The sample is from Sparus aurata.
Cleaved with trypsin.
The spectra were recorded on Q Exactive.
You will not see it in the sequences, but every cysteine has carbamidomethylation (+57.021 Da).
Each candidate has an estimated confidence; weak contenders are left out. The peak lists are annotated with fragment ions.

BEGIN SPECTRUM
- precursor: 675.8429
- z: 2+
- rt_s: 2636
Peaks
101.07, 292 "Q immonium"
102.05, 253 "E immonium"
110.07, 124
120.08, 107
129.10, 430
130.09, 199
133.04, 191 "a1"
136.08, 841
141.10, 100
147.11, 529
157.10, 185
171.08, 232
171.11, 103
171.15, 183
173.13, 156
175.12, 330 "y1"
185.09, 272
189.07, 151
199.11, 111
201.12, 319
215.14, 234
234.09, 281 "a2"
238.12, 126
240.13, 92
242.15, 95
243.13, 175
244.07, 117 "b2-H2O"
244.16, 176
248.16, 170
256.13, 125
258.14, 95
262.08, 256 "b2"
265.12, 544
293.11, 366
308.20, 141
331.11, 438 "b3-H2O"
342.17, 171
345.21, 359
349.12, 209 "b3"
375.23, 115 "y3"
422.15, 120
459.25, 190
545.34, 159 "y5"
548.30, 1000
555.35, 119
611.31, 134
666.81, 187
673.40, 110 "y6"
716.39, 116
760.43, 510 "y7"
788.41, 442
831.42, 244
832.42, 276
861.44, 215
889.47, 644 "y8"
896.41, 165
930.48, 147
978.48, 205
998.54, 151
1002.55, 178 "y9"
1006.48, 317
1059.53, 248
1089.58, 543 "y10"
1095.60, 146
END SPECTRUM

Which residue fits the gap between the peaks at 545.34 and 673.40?
They sit 128.06 apart, and that matches glutamine (Q) (residue mass 128.06).

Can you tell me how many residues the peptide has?
12 amino acid residues.

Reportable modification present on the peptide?
No, there is none to report.

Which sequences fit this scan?
CTSLESQGLVTR - 0.90
Probable second peptide in the scan: YEEVDAEQLQK, charge 2, m/z 676.32; its peaks: 147.11 = y1, 293.11 = b2, 422.15 = b3, 716.39 = y6, 831.42 = y7, 930.48 = y8, 1059.53 = y9